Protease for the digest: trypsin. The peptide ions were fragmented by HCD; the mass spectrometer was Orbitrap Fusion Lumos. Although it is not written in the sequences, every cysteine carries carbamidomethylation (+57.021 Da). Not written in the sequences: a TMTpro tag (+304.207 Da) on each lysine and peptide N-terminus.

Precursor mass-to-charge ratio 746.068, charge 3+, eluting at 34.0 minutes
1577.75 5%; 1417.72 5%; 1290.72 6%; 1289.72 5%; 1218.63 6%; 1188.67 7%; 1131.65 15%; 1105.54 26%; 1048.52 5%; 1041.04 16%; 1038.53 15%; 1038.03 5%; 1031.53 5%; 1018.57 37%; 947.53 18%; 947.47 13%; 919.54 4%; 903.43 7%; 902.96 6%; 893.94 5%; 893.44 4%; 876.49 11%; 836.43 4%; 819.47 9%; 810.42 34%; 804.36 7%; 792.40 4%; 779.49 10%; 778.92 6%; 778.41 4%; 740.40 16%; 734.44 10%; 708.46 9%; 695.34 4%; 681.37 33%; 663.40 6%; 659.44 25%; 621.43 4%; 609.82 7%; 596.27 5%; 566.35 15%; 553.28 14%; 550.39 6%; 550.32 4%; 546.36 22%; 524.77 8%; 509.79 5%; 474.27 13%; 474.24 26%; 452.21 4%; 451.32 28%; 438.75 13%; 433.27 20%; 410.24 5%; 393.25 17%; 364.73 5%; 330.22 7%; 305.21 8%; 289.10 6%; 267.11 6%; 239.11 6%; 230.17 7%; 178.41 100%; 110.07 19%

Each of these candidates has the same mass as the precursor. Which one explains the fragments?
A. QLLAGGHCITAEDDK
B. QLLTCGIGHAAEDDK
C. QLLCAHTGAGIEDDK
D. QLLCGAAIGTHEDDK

Candidate D.

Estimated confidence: 99%
Ions assigned: immonium H = 110.07, TH internal = 239.11, HE internal = 267.11, CGA internal = 289.10, tag ion = 305.21, b1 = 433.27, y1 = 451.32, y5++ = 474.24, y6++ = 524.77, b2 = 546.36, y7++ = 553.28, y2 = 566.35, y8++ = 609.82, b3 = 659.44, y3 = 681.37, parent-NH3+++ = 740.40, b12++ = 778.41, b12++ isotope = 778.92, y4-H2O = 792.40, y4 = 810.42, b4 = 819.47, b5 = 876.49, b14++ = 893.44, b14++ isotope = 893.94, a6 = 919.54, y5 = 947.47, b6 = 947.53, b7 = 1018.57, y6 = 1048.52, y7 = 1105.54, b8 = 1131.65, b9 = 1188.67, y8 = 1218.63, b10 = 1289.72, b10 isotope = 1290.72, y11 = 1417.72, y12 = 1577.75